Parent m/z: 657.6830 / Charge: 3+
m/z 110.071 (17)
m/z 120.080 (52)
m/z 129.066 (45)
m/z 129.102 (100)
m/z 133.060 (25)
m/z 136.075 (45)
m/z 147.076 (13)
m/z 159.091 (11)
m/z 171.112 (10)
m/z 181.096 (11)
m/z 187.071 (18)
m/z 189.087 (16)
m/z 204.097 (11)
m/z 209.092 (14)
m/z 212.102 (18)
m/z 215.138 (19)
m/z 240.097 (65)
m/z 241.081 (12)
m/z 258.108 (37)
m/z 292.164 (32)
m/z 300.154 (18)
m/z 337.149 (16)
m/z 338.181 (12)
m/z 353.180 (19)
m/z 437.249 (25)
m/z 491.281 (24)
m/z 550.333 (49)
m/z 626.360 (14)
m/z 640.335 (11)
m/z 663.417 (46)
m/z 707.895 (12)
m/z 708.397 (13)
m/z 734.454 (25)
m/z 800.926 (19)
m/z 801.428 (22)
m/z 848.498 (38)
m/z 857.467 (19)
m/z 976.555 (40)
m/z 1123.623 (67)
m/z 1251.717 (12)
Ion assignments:
338.181  y2+ +RY
437.249  y3+ +V
550.333  y4+ +L
663.417  y5+ +L
734.454  y6+ +A
848.498  y7+ +N
976.555  y8+ +Q
1123.623  y9+ +F
1251.717  y10+ +K
626.360  y10++
707.895  y11++ +Y
800.926  y13++ +GE
857.467  y14++ +L
258.108  b2+ +EQ
240.097  b2-H2O+
241.081  b2-NH3+
353.180  b3-H2O+
171.112  int(LG)
187.071  int(GE)
292.164  int(YK)
300.154  int(LGE)
120.080  F immonium
136.075  Y immonium
708.397  y11++ 13C
801.428  y13++ 13C
Best match: EQLGEYKFQNALLVRY
Conf.: secure
Modifications: none | Precursor error: +0.5 ppm | Explained intensity: 67% | Bond coverage: 12 of 15 | Source protein: Albumin (ALB, P02768) | Position in protein: 420-435 | Stretches of unproven order: E1-Q2, G4-E5, R15-Y16

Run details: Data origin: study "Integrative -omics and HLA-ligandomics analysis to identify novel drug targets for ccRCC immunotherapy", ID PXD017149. Sample origin: Homo sapiens. HLA ligandomics of clear cell renal cell carcinoma tumors, paired non-tumor kidney tissue and benign tissues was used to find tumor-exclusive HLA-presented peptides. These were intersected with ccRCC-enriched pathway genes from transcriptomics to propose immunotherapy targets. Conditions of this sample: material: tumor tissue; clinical group: clear cell renal cell carcinoma; extract: HLA class II peptides (Tü39 and L243 immunoprecipitation). Protease: none. Fragment spectra were generated by HCD and measured on LTQ Orbitrap.